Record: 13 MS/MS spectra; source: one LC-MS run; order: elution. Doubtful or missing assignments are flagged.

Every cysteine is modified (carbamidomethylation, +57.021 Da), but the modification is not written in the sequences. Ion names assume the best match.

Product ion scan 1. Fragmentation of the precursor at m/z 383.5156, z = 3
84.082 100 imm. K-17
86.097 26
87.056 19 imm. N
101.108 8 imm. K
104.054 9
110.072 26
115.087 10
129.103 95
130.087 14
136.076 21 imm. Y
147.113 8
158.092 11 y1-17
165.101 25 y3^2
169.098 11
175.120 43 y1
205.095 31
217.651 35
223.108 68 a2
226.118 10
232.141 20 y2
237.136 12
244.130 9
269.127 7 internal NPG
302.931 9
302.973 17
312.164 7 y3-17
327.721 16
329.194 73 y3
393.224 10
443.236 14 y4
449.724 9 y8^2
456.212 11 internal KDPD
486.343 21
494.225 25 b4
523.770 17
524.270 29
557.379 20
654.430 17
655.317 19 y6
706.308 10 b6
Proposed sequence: SYKDPDNPGR
Confidence: near certain
Theoretical neutral mass: 1147.5258 Da
Matched intensity: 52%
Bonds covered: 6 of 9

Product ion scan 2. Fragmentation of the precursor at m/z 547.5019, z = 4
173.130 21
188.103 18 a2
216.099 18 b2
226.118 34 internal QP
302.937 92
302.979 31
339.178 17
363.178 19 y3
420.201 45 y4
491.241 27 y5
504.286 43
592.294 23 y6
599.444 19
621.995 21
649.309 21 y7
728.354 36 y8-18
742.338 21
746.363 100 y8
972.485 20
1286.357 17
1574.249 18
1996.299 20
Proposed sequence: NTCFSPDHKQPQPGTAGGMR isolated at M+1
Confidence: very likely
Theoretical neutral mass: 2184.9793 Da
Matched intensity: 50%
Bonds covered: 7 of 19

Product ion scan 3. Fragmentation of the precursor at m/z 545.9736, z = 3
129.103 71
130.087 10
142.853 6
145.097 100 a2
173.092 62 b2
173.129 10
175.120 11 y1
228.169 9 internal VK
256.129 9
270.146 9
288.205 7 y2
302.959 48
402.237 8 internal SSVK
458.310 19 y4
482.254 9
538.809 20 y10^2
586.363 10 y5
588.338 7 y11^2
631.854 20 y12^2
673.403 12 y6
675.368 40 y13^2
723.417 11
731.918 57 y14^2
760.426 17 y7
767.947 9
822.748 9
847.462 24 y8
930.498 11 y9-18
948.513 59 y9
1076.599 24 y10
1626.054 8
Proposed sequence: TALSSVKTSSSQGIIR isolated at M+1
Confidence: near certain
Theoretical neutral mass: 1633.8999 Da
Matched intensity: 71%
Bonds covered: 13 of 15

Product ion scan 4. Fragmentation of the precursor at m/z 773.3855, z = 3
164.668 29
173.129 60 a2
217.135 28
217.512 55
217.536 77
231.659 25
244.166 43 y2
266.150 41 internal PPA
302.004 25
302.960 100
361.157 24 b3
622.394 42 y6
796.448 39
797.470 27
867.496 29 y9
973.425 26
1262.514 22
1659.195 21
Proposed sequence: SICSDSSSKGSPSVAASSPPAIPK isolated at M+1
Confidence: toss-up

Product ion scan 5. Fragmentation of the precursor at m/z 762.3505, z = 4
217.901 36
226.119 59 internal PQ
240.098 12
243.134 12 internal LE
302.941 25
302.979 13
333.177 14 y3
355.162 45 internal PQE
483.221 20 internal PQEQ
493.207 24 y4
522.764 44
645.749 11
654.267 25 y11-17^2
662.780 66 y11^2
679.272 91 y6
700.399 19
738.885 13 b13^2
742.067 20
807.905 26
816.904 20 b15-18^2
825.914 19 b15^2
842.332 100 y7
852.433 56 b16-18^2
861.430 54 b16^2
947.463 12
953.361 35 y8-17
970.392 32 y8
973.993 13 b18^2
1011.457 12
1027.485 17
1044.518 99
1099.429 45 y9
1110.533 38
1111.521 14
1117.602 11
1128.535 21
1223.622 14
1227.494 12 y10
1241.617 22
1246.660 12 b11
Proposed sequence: FGDKDSKLLLEETSSAPQEQYGECGEK isolated at M+1
Confidence: very likely
Theoretical neutral mass: 3044.3921 Da
Matched intensity: 62%
Bonds covered: 11 of 26

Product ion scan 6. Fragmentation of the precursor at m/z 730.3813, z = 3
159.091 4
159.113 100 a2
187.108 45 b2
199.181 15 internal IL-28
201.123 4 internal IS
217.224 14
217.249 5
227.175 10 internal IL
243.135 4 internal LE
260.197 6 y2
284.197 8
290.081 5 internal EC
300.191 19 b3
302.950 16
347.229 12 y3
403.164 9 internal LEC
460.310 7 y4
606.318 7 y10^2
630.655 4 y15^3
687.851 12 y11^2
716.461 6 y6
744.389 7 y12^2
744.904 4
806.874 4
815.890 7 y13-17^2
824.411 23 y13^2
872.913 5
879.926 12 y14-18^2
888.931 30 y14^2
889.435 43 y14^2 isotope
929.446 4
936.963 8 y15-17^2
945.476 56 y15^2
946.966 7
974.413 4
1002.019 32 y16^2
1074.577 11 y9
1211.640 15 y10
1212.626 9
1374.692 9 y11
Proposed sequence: SVILECLYHQ(+0.98)NDKQISIK
Confidence: toss-up
Alternatives: SVILECLYHQN(+0.98)DKQISIK, toss-up
Localization is not certain.

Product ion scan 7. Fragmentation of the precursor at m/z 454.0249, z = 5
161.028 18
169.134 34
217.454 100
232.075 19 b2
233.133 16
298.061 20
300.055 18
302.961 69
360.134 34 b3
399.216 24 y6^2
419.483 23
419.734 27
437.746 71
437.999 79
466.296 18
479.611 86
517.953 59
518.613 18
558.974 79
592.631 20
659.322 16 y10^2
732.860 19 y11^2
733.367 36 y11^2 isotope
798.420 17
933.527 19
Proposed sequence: CAQIEAKFYEEVHDLERK isolated at M+1
Confidence: very likely
Theoretical neutral mass: 2264.0896 Da
Matched intensity: 16%
Bonds covered: 5 of 17

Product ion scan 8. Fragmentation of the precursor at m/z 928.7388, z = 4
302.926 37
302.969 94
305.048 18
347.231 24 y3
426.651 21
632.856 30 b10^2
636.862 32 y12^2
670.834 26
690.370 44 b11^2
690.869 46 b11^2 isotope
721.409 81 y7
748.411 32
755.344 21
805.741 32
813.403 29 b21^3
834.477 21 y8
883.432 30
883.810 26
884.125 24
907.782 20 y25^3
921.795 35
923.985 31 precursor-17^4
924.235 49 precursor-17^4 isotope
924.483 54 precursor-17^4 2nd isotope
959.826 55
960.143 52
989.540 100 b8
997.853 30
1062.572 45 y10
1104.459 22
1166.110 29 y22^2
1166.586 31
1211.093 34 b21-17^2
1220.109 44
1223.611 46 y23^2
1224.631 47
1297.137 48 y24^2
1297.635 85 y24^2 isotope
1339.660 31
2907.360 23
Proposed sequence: RQTFITLEKFDGSENRPFSPSPLNNISSTVTVK isolated at M+2
Confidence: very likely
Theoretical neutral mass: 3708.9111 Da
Matched intensity: 54%
Bonds covered: 9 of 32

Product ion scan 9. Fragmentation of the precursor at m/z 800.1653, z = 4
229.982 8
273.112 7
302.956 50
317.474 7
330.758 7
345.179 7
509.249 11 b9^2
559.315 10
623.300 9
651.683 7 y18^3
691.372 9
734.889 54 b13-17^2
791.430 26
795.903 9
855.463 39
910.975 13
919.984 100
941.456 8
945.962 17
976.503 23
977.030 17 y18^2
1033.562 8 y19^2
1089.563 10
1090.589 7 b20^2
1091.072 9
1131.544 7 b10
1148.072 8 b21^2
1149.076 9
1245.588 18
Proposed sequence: ESSRSHSVFNIKLVQAPLDADGDNVLQEK isolated at M+1
Confidence: long shot

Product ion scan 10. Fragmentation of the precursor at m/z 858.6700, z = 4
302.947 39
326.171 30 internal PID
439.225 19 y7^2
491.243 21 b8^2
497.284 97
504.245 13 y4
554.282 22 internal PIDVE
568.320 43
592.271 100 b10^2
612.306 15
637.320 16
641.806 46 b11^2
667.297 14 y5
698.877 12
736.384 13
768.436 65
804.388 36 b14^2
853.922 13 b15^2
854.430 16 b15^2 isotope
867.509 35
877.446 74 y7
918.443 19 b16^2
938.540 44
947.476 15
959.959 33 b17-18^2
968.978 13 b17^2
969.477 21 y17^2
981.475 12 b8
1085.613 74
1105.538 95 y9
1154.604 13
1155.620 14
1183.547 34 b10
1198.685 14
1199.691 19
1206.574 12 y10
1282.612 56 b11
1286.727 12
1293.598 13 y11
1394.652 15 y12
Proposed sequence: RQHESTIESDVPIDVETVTSTPMPLYDNQK isolated at M+2
Confidence: near certain
Theoretical neutral mass: 3428.6406 Da
Matched intensity: 57%
Bonds covered: 15 of 29

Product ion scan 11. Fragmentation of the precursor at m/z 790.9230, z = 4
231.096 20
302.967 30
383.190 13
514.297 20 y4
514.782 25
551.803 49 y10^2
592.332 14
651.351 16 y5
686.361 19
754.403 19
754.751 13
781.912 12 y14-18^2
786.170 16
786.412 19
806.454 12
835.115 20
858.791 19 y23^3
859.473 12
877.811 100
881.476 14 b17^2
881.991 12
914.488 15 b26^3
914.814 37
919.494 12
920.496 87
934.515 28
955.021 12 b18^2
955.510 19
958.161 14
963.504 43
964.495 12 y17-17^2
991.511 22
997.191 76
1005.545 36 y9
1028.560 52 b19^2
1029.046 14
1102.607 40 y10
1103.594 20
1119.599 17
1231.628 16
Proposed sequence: LAAQSLDTSGLRHVQLAFFPPGTVHPLER isolated at M+3
Confidence: toss-up
Alternatives: LAAQSLDTSGLRHVQ(+0.98)LAFFPPGTVHPLER isolated at M+2, long shot; LAAQ(+0.98)SLDTSGLRHVQLAFFPPGTVHPLER isolated at M+2, long shot
Deamidation and a 13C precursor both add about 1 Da.

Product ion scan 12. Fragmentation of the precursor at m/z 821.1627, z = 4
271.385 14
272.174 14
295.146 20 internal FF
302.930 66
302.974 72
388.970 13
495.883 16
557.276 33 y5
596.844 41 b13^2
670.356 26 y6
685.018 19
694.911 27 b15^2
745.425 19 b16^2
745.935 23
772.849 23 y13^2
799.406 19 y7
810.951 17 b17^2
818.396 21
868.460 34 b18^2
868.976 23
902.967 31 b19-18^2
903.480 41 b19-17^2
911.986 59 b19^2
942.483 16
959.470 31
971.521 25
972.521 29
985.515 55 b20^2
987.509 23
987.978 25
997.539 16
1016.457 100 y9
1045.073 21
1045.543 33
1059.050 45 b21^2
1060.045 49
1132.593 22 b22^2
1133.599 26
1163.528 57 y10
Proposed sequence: TRAGGVGGLRVPAPVTMDSFFFGCELSGHTR isolated at M+2
Confidence: very likely
Theoretical neutral mass: 3278.6077 Da
Matched intensity: 54%
Bonds covered: 12 of 30

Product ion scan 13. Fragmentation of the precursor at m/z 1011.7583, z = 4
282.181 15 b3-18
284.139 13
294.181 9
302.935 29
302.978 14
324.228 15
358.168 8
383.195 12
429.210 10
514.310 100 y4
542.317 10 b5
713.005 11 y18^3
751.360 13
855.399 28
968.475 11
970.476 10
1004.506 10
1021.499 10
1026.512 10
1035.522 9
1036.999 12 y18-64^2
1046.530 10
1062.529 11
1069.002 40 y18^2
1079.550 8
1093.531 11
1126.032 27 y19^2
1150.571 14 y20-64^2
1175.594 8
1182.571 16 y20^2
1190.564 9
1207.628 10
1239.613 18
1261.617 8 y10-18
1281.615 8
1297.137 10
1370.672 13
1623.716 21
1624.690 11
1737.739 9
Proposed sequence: VSLLEIYNEELFDLLNPSSDVSERLQM(+15.99)FDDPRNK isolated at M+2
Confidence: toss-up
Alternatives: VSLLEIYN(+0.98)EELFDLLNPSSDVSERLQM(+15.99)FDDPRNK isolated at M+1, long shot
Deamidation and a 13C precursor both add about 1 Da.

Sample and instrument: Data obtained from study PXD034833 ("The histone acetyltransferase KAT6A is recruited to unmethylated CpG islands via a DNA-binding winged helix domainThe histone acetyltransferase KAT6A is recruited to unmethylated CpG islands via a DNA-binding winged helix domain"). The sample analysed here came from Homo sapiens. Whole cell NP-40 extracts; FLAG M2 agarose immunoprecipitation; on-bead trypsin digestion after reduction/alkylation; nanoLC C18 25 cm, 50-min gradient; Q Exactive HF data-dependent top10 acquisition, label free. Sample details: strain: HEK293; material: cells; extract: FLAG immunoprecipitation. Proteolysis was carried out with trypsin. For these measurements the instrument was Q Exactive HF and fragmentation was done by HCD.